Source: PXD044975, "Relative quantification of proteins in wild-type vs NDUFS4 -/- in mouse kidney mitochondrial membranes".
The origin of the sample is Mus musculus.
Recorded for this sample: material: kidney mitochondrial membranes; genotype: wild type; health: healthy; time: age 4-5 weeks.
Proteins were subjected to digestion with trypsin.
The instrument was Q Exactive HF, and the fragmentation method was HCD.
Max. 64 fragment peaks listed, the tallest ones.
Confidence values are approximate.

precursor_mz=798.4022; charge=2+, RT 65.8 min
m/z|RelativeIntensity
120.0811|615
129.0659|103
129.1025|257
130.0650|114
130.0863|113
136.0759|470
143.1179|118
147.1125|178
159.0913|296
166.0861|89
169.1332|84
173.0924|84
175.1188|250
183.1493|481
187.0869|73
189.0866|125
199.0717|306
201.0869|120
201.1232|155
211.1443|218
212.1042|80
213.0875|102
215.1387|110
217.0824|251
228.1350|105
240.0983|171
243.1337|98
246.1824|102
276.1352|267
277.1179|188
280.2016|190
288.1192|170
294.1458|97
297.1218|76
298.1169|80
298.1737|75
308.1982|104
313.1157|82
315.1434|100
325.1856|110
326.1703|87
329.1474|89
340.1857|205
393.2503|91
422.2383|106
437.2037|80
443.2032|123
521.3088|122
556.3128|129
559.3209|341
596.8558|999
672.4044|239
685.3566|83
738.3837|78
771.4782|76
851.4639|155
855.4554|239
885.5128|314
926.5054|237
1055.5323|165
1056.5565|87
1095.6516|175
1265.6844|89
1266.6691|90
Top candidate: DTNPLEAGLEYFVK
Probability correct: 99%
Theoretical neutral mass: 1594.7879 Da
Precursor error: +1.2 ppm
Matched intensity: 34%
Bonds covered: 10 of 13
From protein: Dimethylglycine dehydrogenase, mitochondrial (Dmgdh, Q9DBT9)
Position in protein: 727-740
Measured neutral mass: 1594.790 Da
Cleavage: one end was not made by the enzyme
What each peak is:
120.0811  imm F
129.1025  y(1)-18
130.0863  y(1)-17
136.0759  imm Y
147.1125  y(1)
189.0866  a(2)
199.0717  b(2)-18
217.0824  b(2)
246.1824  y(2)
313.1157  b(3)-18
325.1856  int(NPL)
340.1857  int(PLE)
393.2503  y(3)
556.3128  y(4)
685.3566  y(5)
855.4554  y(7)
926.5054  y(8)
1055.5323  y(9)
1265.6844  y(11)